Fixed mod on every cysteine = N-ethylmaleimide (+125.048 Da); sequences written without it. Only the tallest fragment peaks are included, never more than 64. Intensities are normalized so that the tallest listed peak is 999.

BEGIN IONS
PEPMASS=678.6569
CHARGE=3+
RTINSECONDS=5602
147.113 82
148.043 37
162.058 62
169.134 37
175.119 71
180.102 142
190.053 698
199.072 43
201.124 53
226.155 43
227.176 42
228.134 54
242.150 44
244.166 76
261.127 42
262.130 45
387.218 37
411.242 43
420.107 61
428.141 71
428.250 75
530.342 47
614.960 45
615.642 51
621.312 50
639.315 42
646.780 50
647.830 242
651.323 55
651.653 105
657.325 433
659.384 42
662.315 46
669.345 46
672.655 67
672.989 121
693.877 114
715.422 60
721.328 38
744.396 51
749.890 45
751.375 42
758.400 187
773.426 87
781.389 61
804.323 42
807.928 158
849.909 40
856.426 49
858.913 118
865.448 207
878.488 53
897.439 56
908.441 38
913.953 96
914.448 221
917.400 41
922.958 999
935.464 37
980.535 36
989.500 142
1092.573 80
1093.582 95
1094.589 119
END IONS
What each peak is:
922.958 y_15++
190.053 b_1
657.325 prec-CH4SO+++
914.448 y_15-NH3++
865.448 y_14++
758.400 y_12++
807.928 y_13++
989.500 y_8
672.989 prec-NH3+++
693.877 y_11++
913.953 y_15-H2O++
773.426 y_6
147.113 y_1
672.655 prec-H2O+++
162.058 a_1
420.107 b_3
228.134 int NL
615.642 y_15+++
530.342 y_4
749.890 y_12-NH3++
242.150 int IQ
659.384 y_5
804.323 b_6
917.400 b_7
387.218 y_6++
Top candidate: [Acetyl]-M[Oxidation]DDVERIQSENENLRK
Confidence: 0.99
Share of listed intensity explained: 63% | Bond coverage: 12 of 15 | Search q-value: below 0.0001 | Protein: Conserved oligomeric Golgi complex subunit 3 (Cog3, Q961G1) | Residues: 1-16 | Taxon: Drosophila melanogaster | Observed mass: 2032.949 Da | Residues whose order the peaks leave open: S9-E10, N13-R15

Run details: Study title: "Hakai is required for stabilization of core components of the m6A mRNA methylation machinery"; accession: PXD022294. Taxon: Drosophila melanogaster. The enzyme used for digestion was trypsin. Acquisition details: instrument Q Exactive Plus, fragmentation HCD.